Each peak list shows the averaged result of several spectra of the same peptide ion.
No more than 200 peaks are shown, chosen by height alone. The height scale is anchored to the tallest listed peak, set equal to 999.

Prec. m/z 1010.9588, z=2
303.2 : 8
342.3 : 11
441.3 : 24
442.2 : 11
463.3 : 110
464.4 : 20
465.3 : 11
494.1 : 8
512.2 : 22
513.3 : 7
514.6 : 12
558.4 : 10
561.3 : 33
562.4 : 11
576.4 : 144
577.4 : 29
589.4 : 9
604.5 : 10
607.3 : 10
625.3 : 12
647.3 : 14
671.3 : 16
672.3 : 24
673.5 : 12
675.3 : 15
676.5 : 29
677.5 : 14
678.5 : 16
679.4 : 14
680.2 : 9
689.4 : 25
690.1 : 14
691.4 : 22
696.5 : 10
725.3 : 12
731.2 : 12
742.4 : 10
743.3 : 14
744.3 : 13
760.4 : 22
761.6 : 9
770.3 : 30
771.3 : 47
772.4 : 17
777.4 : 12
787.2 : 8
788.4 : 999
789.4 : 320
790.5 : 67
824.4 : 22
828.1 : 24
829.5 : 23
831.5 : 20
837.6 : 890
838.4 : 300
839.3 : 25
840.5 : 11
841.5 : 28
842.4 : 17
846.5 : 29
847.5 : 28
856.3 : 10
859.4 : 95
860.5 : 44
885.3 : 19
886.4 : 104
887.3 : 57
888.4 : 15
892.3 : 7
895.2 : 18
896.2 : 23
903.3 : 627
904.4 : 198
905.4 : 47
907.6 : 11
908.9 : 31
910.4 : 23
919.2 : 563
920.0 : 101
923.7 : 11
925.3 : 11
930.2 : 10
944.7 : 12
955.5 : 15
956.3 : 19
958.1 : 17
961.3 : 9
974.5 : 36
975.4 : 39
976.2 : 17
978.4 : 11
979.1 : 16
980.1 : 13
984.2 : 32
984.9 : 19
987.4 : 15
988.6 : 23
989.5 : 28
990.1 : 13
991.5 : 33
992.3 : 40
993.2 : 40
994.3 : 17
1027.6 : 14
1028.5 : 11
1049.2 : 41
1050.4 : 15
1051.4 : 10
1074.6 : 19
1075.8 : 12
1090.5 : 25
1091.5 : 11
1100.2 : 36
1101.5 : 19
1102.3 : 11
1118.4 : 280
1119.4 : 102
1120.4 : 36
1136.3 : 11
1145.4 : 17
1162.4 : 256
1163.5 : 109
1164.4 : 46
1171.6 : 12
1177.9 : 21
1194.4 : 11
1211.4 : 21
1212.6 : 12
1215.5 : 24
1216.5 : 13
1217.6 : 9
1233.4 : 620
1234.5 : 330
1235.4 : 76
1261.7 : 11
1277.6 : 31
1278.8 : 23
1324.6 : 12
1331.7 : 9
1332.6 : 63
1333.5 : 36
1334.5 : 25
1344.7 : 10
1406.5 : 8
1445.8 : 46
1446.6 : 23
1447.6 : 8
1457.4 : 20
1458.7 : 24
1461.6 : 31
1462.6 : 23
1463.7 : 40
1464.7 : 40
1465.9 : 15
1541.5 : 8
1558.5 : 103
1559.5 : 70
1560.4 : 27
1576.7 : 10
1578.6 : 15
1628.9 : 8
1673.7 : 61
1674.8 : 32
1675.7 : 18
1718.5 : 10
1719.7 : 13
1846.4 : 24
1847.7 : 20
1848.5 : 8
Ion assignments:
m/z 463.3: y_3 +C(+57.02)QR
m/z 576.4: y_4 +I
m/z 691.4: y_5 +D
m/z 903.3: y_7 +DP
m/z 1162.4: y_9 +C(+57.02)V
m/z 1233.4: y_10 +A
m/z 1332.6: y_11 +V
m/z 1461.6: y_12 +E
m/z 1673.7: y_14 +PD
m/z 837.6: y_14++
m/z 919.2: y_15++ +Y
m/z 975.4: y_16++ +L
m/z 689.4: b_6
m/z 859.4: b_8 +VA
m/z 1118.4: b_10 +C(+57.02)V
m/z 1445.8: b_13 +DPD
m/z 886.4: y_7-NH3
m/z 841.5: b_8-H2O
m/z 760.4: a_7
m/z 831.5: a_8
m/z 991.5: a_9
m/z 1090.5: a_10
m/z 788.4: y_6 or b_7
m/z 1558.5: b_14 or y_13-H2O
m/z 464.4: y_3 iso1
m/z 577.4: y_4 iso1
m/z 842.4: b_8-H2O iso1
m/z 860.5: b_8 iso1
m/z 887.3: y_7-NH3 iso1
m/z 904.4: y_7 iso1
m/z 1119.4: b_10 iso1
m/z 1163.5: y_9 iso1
m/z 1234.5: y_10 iso1
m/z 1333.5: y_11 iso1
m/z 1462.6: y_12 iso1
m/z 1674.8: y_14 iso1
Putative peptide: ALYPDEVAC(+57.02)VDPDIC(+57.02)QR, probability 0.99
PTMs: carbamidomethylation on C9 and carbamidomethylation on C15
Bonds covered: 11 of 16

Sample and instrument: The sample derives from Rattus norvegicus. The fragments were produced by CID. Low-resolution MS/MS; allow 0.5 m/z on fragment masses.